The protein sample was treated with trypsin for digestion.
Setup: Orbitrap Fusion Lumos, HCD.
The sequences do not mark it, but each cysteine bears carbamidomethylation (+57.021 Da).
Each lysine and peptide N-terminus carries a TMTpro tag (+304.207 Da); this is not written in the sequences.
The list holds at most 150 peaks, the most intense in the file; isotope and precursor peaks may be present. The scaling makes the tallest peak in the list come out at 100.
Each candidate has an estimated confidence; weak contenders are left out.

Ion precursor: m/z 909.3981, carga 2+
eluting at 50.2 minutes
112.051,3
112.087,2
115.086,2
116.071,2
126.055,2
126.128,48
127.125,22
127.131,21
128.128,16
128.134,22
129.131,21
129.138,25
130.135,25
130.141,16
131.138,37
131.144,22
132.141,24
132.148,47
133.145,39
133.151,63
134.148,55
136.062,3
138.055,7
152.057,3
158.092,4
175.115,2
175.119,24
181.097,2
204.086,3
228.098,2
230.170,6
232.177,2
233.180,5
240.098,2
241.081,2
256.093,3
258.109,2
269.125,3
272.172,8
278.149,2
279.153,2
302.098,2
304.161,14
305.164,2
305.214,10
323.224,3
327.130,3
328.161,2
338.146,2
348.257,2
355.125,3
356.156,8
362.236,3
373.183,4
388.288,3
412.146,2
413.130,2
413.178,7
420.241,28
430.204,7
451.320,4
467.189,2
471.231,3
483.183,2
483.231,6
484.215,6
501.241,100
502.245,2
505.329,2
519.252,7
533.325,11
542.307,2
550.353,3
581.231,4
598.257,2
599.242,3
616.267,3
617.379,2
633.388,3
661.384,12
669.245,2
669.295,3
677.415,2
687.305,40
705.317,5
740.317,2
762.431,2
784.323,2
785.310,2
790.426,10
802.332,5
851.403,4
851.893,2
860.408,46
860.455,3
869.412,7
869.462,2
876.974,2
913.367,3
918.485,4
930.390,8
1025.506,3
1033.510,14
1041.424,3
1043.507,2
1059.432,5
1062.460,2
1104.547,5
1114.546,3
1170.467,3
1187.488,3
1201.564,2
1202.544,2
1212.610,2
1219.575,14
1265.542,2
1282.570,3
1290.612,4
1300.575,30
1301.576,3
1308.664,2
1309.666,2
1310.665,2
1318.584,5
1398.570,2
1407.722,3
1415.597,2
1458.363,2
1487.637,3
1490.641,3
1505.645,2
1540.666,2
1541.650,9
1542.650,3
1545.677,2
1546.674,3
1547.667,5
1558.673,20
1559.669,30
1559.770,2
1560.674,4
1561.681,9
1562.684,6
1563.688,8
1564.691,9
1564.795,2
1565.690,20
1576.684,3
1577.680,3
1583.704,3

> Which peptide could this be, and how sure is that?
DLQEQDADAGS[Phospho]ER
Confidence in the match: 99%
Other contenders: n/a

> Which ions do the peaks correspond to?
Imm-R-NH3	112.087
reporter	126.128
reporter	127.125
reporter	127.131
reporter	128.128
reporter	128.134
reporter	129.131
reporter	129.138
reporter	130.135
reporter	130.141
reporter	131.138
reporter	131.144
reporter	132.141
reporter	132.148
reporter	133.145
reporter	133.151
reporter	134.148
y1-NH3	158.092
y1	175.119
internal QE-H2O	240.098
internal QE	258.109
internal DAD	302.098
y2	304.161
y2 M+1	305.164
tag ion	305.214
y3-H3PO4	373.183
b1	420.241
y4-H3PO4	430.204
y5-H3PO4	501.241
y5-H3PO4 M+1	502.245
a2	505.329
b2	533.325
y6-H3PO4	616.267
a3	633.388
b3	661.384
y7-H3PO4	687.305
a4	762.431
b4	790.426
y8-H3PO4	802.332
p-H3PO4(2+)	860.408
b5	918.485
y9-H3PO4	930.390
b6	1033.510
y10-H3PO4	1059.432
b7	1104.547
y11-H3PO4	1187.488
b8-H2O	1201.564
b8-NH3	1202.544
b8	1219.575
b9	1290.612
y12-H3PO4	1300.575
y12-H3PO4 M+1	1301.576

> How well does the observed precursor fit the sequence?
The calculated m/z comes out at 909.3973, for an error of +0.8 ppm.

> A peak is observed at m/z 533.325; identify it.
The peak at m/z 533.325 comes from b2, that is, the first 2 residues (DL), charge 1+.

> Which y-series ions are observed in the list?
y1 and y2.